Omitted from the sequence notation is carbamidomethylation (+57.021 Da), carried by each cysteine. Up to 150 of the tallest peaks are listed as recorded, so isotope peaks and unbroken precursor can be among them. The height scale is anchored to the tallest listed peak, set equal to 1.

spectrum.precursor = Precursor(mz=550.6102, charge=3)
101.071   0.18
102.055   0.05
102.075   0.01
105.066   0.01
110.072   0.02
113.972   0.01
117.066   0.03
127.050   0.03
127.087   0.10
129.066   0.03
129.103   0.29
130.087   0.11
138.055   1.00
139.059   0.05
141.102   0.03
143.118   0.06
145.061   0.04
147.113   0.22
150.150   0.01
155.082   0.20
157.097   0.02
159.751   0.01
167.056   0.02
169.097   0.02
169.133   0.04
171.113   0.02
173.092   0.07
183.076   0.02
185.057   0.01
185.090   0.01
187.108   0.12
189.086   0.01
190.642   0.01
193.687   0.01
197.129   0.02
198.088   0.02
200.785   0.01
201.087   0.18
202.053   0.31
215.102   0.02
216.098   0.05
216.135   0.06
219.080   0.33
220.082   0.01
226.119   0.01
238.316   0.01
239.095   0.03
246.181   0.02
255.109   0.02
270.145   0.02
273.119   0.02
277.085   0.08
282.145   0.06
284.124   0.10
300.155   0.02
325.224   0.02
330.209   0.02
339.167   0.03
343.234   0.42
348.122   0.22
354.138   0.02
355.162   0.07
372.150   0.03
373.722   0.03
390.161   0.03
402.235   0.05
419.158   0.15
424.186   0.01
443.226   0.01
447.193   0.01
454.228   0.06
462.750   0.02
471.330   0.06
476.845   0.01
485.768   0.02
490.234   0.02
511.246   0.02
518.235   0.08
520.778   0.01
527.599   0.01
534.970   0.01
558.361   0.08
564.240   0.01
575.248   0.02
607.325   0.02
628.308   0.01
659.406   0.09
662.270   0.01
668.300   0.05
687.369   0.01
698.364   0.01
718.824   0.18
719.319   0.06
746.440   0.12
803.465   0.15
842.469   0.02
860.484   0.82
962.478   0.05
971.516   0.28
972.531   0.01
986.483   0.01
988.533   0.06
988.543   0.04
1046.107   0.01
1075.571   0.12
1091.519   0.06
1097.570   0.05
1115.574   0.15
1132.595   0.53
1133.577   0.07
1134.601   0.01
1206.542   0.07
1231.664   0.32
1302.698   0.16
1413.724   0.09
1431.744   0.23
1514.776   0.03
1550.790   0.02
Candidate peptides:
- AM(ox)EAVGSQGGSTSKPVK	99%
PTMs: oxidation on M2; Chemical formula: C67H116N20O26S; Mass error: -0.2 ppm; Intensity explained: 70%; Bonds covered: 15 of 16; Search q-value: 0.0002; Organism: Trypanosoma brucei
Annotated peaks: 101.071 imm Q, 102.055 imm E, 102.075 imm Q isotope, 117.066 int GS-CO, 127.050 int GS-H2O, 129.103 y1-H2O, 130.087 y1-NH3, 143.118 int AV-CO, 145.061 int GS, 147.113 y1, 155.082 b2-CH4SO, 157.097 int VG, 169.133 int PV-CO, 171.113 int AV, 173.092 int EA-CO, 183.076 int EA-H2O, 189.086 int ST, 197.129 int PV, 198.088 int SQ-H2O, 201.087 int EA, 216.098 int SQ, 216.135 int SK, 219.080 b2, 220.082 b2 isotope, 246.181 y2, 255.109 int GSQ-H2O, 273.119 int GSQ, 277.085 int M(ox)E, 282.145 int EAV-H2O, 284.124 b3-CH4SO, 300.155 int EAV, 325.224 y3-H2O, 330.209 y6++, 343.234 y3, 348.122 b3, 355.162 b4-CH4SO, 373.722 y7++, 402.235 y8++, 419.158 b4, 447.193 int M(ox)EAV, 454.228 b5-CH4SO, 471.330 y4, 485.768 y10-H2O++, 558.361 y5, 575.248 b6, 607.325 y13-H2O++, 659.406 y6, 746.440 y7, 803.465 y8, 842.469 y9-H2O, 860.484 y9, 971.516 y10-NH3, 988.543 y10, 1075.571 y11, 1115.574 y12-NH3, 1132.595 y12, 1231.664 y13, 1302.698 y14, 1413.724 y15-H2O, 1431.744 y15, 1514.776 y16-CH4SO

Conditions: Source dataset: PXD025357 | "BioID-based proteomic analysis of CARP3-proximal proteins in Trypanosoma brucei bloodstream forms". Sampled organism(s): Trypanosoma brucei. Experimental condition: material: cells; time: bloodstream form. Digestion was done with trypsin. Analysis was carried out on Q Exactive. Fragments with a clear isotope pattern were recalculated as singly charged ions.